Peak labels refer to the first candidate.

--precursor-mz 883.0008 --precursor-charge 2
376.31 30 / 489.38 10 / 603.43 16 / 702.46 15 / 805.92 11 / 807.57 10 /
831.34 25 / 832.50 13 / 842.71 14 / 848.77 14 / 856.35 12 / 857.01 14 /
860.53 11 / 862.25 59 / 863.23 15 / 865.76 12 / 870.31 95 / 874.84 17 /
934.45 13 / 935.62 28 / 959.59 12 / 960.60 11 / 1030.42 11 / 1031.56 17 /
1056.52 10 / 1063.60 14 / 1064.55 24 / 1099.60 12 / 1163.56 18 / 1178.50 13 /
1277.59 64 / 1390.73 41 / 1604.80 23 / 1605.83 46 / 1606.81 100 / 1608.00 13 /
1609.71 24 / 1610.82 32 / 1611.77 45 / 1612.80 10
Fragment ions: 376.31 b1; 489.38 b2; 603.43 b3; 702.46 b4; 874.84 precursor-NH3++; 934.45 y8; 959.59 b6; 1063.60 y9
Matches:
1. (tmtpro)-AINVEQAFQTIAR | 90%
PTMs: a TMTpro tag on the N-terminus | Calculated monoisotopic mass: 1763.9855 Da | Error: +0.9 ppm | Share of listed intensity explained: 13% | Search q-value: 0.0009 | Protein: Ras-related protein Rab-7a (Rab7a, P51150) | Precursor neutral mass: 1763.987 Da | Order not fixed by the main ion series: A7-R13

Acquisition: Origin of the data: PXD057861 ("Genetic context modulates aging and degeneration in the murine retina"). Sample from Mus musculus. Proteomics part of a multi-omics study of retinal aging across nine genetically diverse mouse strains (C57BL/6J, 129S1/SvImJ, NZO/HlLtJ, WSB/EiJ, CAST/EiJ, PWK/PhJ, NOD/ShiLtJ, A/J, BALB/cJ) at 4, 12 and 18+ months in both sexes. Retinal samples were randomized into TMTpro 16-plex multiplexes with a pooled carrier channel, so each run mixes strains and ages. Conditions of this sample: material: retina; mixed conditions: nine mouse strains at 4, 12 and 18 months, both sexes, plus pooled carrier channel. Proteins were subjected to digestion with trypsin. Peptides were fragmented with CID and the spectra were recorded on Orbitrap Eclipse. Fragment masses are of low resolution, good to about 0.5 m/z.